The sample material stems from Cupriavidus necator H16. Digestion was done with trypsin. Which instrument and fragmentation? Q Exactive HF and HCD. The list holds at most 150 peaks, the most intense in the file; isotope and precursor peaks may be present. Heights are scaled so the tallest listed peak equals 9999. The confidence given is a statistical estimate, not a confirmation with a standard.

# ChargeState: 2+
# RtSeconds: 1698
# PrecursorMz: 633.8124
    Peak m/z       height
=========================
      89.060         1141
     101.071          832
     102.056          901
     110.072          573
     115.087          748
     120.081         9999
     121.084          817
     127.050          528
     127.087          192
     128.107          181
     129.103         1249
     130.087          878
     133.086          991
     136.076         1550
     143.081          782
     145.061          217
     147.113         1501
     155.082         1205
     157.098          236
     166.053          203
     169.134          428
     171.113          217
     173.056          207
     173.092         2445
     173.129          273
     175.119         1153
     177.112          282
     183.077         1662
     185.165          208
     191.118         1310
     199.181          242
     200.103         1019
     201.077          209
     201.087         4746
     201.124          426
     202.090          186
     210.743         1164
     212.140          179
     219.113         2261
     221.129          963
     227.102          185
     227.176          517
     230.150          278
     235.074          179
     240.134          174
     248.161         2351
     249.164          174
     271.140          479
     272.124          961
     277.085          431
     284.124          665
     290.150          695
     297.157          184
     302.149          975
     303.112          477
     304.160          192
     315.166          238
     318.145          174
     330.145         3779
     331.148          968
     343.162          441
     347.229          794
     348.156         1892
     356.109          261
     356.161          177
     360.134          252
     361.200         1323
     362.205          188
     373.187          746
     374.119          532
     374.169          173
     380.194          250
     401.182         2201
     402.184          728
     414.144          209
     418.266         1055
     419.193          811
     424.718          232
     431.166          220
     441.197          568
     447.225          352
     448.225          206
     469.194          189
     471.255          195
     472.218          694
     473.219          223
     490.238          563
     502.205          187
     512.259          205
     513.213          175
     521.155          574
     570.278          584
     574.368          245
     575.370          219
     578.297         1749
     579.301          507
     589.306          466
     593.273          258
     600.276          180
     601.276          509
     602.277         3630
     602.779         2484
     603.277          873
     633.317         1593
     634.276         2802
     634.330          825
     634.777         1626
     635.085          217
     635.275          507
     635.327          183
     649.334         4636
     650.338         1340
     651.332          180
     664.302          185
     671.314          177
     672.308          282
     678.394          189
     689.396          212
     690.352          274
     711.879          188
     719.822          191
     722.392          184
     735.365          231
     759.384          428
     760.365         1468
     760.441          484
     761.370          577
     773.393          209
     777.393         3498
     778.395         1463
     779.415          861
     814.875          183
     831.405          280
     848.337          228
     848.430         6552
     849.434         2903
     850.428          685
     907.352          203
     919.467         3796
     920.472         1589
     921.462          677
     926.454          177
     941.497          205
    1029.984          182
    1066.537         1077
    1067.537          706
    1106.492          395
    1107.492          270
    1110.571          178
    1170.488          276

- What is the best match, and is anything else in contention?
  EAFAAQAC[Carbamidomethyl]AVTK (near certain, 99%)

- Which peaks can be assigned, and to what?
  101.07 Imm-Q, 102.06 a1, 115.09 int(AA-CO), 120.08 Imm-F, 121.08 Imm-F iso1, 129.10 y1-H2O, 130.09 y1-NH3, 143.08 int(AA), 147.11 y1, 171.11 int(AV), 173.09 a2, 173.13 int(VT-CO), 183.08 b2-H2O, 191.12 int(AF-CO), 200.10 int(AQ), 201.09 b2, 201.12 int(VT), 202.09 b2 iso1, 219.11 int(AF), 230.15 y2-H2O, 248.16 y2, 249.16 y2 iso1, 271.14 int(AAQ), 290.15 int(AFA), 303.11 int(AC[Carbamidomethyl]A), 330.15 b3-H2O, 331.15 b3-H2O iso1, 347.23 y3, 348.16 b3, 360.13 int(QAC[Carbamidomethyl]), 380.19 y7-H2O^2+, 401.18 b4-H2O, 402.18 int(AC[Carbamidomethyl]AV), 418.27 y4, 419.19 b4, 424.72 y8^2+, 472.22 b5-H2O, 473.22 b5-H2O iso1, 578.30 y5, 579.30 y5 iso1, 600.28 b6-H2O, 649.33 y6, 650.34 y6 iso1, 671.31 b7-H2O, 759.38 y7-H2O, 760.37 y7-NH3, 761.37 y7-NH3 iso1, 777.39 y7, 778.40 y7 iso1, 831.41 y8-NH3, 848.43 y8, 849.43 y8 iso1, 919.47 y9, 920.47 y9 iso1, 1066.54 y10, 1067.54 y10 iso1

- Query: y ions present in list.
  y1, y2, y3, y4, y5, y6, y7, y8, y9 and y10.

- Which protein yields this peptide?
  Beta-ketothiolase BktB (bktB, Q0KBP1), residues 319 to 330.

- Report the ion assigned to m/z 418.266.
  At m/z 418.266: y4, corresponding to the last 4 residues (AVTK), charge 1+.